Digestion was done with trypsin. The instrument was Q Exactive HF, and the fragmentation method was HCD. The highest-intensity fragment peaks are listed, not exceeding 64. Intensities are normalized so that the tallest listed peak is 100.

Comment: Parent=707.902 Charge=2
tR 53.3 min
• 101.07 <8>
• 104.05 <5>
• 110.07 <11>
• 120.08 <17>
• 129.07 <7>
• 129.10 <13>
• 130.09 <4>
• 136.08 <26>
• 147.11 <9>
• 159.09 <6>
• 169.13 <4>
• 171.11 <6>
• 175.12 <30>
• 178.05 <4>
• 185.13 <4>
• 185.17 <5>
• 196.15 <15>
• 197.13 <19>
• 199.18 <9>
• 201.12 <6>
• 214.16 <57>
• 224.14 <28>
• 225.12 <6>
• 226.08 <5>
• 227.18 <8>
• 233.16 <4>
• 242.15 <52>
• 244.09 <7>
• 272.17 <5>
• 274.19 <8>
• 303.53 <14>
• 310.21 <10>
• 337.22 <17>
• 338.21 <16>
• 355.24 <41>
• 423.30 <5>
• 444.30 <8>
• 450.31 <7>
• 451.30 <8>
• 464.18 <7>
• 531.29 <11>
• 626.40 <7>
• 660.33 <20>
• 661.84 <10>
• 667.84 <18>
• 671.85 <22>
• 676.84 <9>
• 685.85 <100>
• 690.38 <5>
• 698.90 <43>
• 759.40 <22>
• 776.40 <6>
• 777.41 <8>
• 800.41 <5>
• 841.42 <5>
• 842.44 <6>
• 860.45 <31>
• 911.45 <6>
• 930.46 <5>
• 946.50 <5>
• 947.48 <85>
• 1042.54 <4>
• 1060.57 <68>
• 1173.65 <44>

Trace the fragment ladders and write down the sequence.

Precursor record: m/z 707.902 | charge 2+ | neutral mass 1413.789 Da.

The y series is read from the C-terminus and starts from water plus a proton (19.018):
y1 175.12: +156.10 = R
y2 274.19: +99.07 = V
y4 531.29: +257.10 = tentatively A + W, or C(+57.02) + P, or E + Q, order unknown
y5 660.33: +129.04 = E
y6 759.40: +99.07 = V
y7 860.45: +101.05 = T
y8 947.48: +87.03 = S
y9 1060.57: +113.09 = L/I
y10 1173.65: +113.08 = L/I
From the last y ion to the whole peptide (MH+): 241.15 = tentatively L/I + Q, order unknown

With a proton (1.007) as the starting point, the b ladder from the N-terminus reads:
b2 242.15: +241.14 = tentatively L/I + Q, order unknown
b3 355.24: +113.09 = L/I

Together the steps give {241.14}LLSTVE{257.10}VR, with each open stretch written as its mass. L stands for leucine or isoleucine, which have the same mass.

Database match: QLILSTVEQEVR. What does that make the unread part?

The gap of 241.14 is QL, calculated 241.143.
The gap of 257.10 is QE, calculated 257.101.
Calculated mass 1413.783 Da; observed 1413.789 Da.

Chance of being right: 0.99
Marked peaks: 101.07 [a1], 175.12 [y1], 199.18 [int(LI-CO)], 201.12 [int(LS)], 214.16 [a2], 224.14 [b2-H2O], 225.12 [b2-NH3], 227.18 [int(LI)], 242.15 [b2], 274.19 [y2], 337.22 [b3-H2O], 338.21 [b3-NH3], 355.24 [b3], 450.31 [b4-H2O], 451.30 [b4-NH3], 531.29 [y4], 660.33 [y5], 698.90 [precursor-H2O^2], 759.40 [y6], 842.44 [y7-H2O], 860.45 [y7], 947.48 [y8], 1060.57 [y9], 1173.65 [y10]